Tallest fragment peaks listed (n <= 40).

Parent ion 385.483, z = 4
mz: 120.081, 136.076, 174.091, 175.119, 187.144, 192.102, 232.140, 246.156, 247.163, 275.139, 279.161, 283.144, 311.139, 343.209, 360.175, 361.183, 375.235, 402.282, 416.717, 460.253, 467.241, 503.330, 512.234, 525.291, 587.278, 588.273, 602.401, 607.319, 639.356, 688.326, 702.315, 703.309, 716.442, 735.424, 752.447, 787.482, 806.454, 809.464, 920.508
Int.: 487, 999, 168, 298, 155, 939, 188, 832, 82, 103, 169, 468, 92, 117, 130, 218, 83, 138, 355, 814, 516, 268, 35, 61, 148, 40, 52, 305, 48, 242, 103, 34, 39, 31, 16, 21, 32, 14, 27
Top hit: QGLSRPLANVTVRK
Est. probability: 90%
Calculated mass: 1537.9053 Da
Explained intensity: 17%
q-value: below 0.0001
From protein: Cytoskeleton-associated protein 2 (Ckap2, Q3V1H1)
Location: 267-280
Species: Mus musculus
Observed mass: 1537.903 Da
Fragment ions:
402.282: y3+
460.253: b9-H2O++
503.330: y4+
602.401: y5+
639.356: b6+
716.442: y6+
735.424: b7-NH3+
752.447: b7+
787.482: y7+
806.454: b8-NH3+
920.508: b9-NH3+

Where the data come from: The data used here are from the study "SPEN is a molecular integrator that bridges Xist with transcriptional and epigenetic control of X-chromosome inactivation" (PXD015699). The sample was prepared from Mus musculus. The sample: material: nuclear extract; extract: GFP-trap immunoprecipitate. Cleaved with trypsin. The instrument in this experiment was Q Exactive HF-X; ions were fragmented by HCD.